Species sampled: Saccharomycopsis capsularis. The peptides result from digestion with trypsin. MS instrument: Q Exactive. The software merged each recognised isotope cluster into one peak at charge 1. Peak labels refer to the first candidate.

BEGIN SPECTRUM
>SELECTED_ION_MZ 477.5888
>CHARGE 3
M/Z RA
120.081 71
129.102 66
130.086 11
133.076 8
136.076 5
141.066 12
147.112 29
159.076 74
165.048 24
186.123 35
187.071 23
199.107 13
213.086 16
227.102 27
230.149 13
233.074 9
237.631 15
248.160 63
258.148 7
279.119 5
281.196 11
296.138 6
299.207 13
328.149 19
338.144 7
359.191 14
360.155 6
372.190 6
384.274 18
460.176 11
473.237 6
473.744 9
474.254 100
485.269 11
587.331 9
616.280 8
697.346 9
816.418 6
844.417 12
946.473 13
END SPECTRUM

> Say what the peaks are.
147.112 y1 | 248.160 y2 | 474.254 y4 | 237.631 y4 2+ | 587.331 y5 | 946.473 y8 | 473.744 y8 2+ | 187.071 b2 | 372.190 b4 | 485.269 b5 | 697.346 b7 | 844.417 b8 | 129.102 y1-H2O | 130.086 y1-NH3 | 230.149 y2-H2O | 359.191 y3-H2O | 159.076 a2 | 816.418 a8 | 186.123 internal GK | 199.107 internal PE-CO | 213.086 internal PD | 227.102 internal PE | 299.207 internal GKL | 328.149 internal PET | 360.155 internal PDF | 473.237 internal LPDF | 120.081 immonium F

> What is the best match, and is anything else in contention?
DAGKLPDFLPETK
Reliability: 99%

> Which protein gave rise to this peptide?
Malate synthase (DASC09_033180, A0AAV5QMI8, Saccharomycopsis crataegensis), residues 63 to 75.

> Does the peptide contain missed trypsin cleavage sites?
The missed-cleavage count is 1, with no cut after K4.